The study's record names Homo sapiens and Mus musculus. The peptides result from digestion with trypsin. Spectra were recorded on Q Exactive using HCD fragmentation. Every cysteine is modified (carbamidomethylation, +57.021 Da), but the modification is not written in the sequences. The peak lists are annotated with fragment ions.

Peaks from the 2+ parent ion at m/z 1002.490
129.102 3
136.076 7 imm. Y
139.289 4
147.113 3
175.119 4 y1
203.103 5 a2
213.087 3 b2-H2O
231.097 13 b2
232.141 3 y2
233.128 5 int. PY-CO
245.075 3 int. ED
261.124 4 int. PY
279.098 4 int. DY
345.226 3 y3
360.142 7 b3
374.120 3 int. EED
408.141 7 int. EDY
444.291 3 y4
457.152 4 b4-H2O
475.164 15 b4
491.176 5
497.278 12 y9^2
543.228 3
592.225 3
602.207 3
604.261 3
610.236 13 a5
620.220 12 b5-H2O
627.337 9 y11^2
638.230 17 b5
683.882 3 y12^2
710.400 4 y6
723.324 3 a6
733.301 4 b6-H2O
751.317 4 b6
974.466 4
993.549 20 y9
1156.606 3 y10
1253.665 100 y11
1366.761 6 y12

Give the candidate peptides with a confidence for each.
TEEDYIPYPSVHEVLGR
Posterior probability: 99%
Lower-ranked matches: none in contention